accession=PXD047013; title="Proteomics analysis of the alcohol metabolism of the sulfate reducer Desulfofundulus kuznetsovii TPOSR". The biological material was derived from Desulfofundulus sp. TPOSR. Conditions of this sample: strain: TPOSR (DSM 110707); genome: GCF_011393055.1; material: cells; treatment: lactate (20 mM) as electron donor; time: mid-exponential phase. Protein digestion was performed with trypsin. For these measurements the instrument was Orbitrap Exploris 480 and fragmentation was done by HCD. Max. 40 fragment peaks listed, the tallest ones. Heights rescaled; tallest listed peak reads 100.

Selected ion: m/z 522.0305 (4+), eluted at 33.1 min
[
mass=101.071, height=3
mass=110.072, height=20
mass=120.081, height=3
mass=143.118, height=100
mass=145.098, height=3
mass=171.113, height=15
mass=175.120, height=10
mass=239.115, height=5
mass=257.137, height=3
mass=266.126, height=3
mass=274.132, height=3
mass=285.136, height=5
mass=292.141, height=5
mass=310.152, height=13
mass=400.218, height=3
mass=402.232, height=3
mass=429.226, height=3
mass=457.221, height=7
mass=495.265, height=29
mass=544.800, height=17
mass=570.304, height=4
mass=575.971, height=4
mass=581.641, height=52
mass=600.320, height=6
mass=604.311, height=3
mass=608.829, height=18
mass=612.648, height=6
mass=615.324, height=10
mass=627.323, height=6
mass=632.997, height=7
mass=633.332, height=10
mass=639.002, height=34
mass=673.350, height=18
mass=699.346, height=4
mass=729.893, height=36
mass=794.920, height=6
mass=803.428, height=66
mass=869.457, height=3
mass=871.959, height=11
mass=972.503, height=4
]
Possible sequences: no confident match